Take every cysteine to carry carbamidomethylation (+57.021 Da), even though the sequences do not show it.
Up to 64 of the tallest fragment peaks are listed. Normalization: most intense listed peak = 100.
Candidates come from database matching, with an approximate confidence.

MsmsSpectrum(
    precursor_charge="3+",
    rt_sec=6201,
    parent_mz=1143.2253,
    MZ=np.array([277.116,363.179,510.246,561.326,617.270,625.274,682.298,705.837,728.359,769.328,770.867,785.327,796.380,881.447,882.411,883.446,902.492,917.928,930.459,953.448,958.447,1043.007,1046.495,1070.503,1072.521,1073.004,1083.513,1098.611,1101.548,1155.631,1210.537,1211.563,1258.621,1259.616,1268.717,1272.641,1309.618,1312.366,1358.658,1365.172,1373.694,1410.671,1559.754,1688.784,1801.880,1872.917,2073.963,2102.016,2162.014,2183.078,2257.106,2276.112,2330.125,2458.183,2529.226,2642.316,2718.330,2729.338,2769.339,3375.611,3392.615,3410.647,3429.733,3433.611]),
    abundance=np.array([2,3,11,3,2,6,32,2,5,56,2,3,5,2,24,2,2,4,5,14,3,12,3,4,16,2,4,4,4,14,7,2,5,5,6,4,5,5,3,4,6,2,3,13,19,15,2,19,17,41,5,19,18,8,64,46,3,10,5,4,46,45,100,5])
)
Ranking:
- VPDTPANTYISITGEEISQTVEQAISGDFMGR picked at isotope +1 (prob. 90%)
Formula: C147H232N38O54S | Monoisotopic mass: 3425.6297 Da | Share of listed intensity explained: 27% | Measured neutral mass: 3426.654 Da (M+1 peak) | Order not shown by the fragments: V1-T8, Y9-I10, S11-I12, G14-E15, S18-Q19, E22-Q23, D28-F29, M30-R32
Fragment annotation: y3+ at 363.179, y5+ at 625.274, y6+ at 682.298, y13++ at 705.837, y7+ at 769.328, b8+ at 796.380, y8+ at 882.411, y9+ at 953.448, b10+ at 1072.521, y11+ at 1210.537, b12+ at 1272.641, y12+ at 1309.618, b13+ at 1373.694, y13+ at 1410.671, b15+ at 1559.754, b16+ at 1688.784, b17+ at 1801.880
Another precursor seems to contribute: EFLGQSVDNLHGYLQGGFQAIGPVGGQVLEATK, charge 3, m/z 1143.91; its peaks: b2+ at 277.116, y5+ at 561.326, y9+ at 902.492, y11+ at 1098.611, y12+ at 1155.631, y13+ at 1268.717, b20+ at 2162.014

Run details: Digestion of the proteins employed trypsin. The mass spectrometer was timsTOF Pro.